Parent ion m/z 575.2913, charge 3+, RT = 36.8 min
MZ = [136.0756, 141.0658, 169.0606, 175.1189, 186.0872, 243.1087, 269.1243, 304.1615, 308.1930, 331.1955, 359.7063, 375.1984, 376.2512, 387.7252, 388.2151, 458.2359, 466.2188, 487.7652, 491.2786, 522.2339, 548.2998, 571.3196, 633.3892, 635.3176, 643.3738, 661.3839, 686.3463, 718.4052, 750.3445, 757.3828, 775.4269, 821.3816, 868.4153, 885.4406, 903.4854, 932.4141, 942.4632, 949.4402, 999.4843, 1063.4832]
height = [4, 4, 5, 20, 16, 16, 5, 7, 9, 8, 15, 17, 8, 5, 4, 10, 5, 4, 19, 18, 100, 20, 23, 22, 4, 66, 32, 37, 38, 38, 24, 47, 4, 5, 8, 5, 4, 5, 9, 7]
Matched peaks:
y1 +R 175.12
y2 +E 304.16
y3 +A 375.20
y4 +M(ox) 522.23
y5 +L 635.32
y6 +D 750.34
y7 +A 821.38
y8 +Q 949.44
y10 +GG 1063.48
b1 +(tmtpro)-A 376.25
b2 +D 491.28
b3 +G 548.30
b4 +L 661.38
b5 +G 718.41
b6 +G 775.43
b7 +Q 903.49
y4-CH4SO 458.24
y5-CH4SO 571.32
y6-CH4SO 686.35
y7-CH4SO 757.38
y8-CH4SO 885.44
y8-NH3 932.41
y8-H2O²⁺ 466.22
y9-CH4SO 942.46
y10-CH4SO 999.48
b4-H2O 643.37
a4 633.39
internal GQ 186.09
internal GGQ 243.11
Best hit: (tmtpro)-ADGLGGQADLM(ox)AER
P(correct): 0.99
Modified residues: a TMTpro tag on the N-terminus and oxidation on M11 | Formula: C64[13C]7H119N19[15N]2O26S | Calculated mass: 1722.8531 Da | Backbone bonds with an ion: 13 of 13 | Order not fixed by the main ion series: none

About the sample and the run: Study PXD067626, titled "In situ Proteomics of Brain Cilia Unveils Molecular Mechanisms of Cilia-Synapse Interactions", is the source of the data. The sample comes from Mus musculus. Sample details: extract: streptavidin-enriched biotinylated proteins; fraction: fraction 2. The proteins underwent trypsin digestion. For these spectra the fragmentation method was HCD.